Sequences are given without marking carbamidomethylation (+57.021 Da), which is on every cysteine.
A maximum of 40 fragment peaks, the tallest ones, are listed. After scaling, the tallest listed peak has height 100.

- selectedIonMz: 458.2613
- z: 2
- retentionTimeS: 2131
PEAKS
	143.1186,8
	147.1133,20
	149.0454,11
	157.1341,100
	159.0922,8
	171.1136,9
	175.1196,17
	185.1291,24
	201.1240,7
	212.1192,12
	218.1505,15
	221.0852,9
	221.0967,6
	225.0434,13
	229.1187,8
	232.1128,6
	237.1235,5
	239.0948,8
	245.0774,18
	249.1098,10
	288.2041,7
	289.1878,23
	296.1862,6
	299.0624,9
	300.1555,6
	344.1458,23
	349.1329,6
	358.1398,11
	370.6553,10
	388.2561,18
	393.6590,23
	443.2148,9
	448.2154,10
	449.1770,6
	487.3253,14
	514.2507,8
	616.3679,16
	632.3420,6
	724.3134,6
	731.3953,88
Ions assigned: VA-CO internal (143.1186), y1 (147.1133), a2 (157.1341), VA internal (171.1136), b2 (185.1291), y2-NH3 (201.1240), y2 (218.1505), LD internal (229.1187), DE internal (245.0774), y3 (289.1878), b3 (300.1555), DEV internal (344.1458), y4 (388.2561), DEVV internal (443.2148), y5 (487.3253), y6 (616.3679), y7 (731.3953)
Proposed peptide: ALDEVVAAK 99%
Intensity explained: 66%; Bonds covered: 7 of 8; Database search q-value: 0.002; Protein: Photosystem I reaction center subunit IV, chloroplastic (PSAE, P12352); Species: Chlamydomonas reinhardtii; Precursor neutral mass: 914.508 Da

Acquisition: Sample species: Chlamydomonas reinhardtii. Enzyme: trypsin. For these measurements the instrument was Orbitrap Exploris 480.